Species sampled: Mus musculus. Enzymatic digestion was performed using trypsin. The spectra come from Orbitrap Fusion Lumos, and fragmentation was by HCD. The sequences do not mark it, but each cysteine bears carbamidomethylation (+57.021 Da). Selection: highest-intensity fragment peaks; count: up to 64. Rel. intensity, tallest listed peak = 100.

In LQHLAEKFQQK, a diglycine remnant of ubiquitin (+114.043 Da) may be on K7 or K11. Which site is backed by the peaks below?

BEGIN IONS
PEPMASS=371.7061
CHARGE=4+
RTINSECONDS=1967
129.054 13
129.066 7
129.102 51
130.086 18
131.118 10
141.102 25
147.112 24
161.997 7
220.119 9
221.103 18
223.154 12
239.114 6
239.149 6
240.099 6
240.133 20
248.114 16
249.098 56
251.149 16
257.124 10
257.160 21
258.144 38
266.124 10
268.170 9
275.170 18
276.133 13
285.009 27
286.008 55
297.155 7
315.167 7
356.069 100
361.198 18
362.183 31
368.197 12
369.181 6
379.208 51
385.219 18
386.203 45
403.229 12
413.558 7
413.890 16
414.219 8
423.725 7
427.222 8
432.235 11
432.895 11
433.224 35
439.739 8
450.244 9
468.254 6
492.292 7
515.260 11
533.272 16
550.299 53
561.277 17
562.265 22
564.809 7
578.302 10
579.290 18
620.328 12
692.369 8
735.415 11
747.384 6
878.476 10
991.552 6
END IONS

Result: site K7, LQHLAEK[GG]FQQK. When tested against y1 at 147.112, y2 at 275.170 and y4 at 550.299, the placement at K7 holds and the placement at K11 does not.

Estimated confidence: almost certain
Peak identities:
- 129.10: y1-H2O
- 130.09: y1-NH3
- 147.11: y1
- 257.16: y2-H2O
- 258.14: y2-NH3
- 275.17: y2
- 361.20: b8^3
- 362.18: b3-NH3
- 379.21: b3
- 385.22: y3-H2O
- 386.20: y3-NH3
- 403.23: y3
- 450.24: QHLA internal
- 492.29: b4
- 533.27: y4-NH3
- 550.30: y4
- 692.37: b6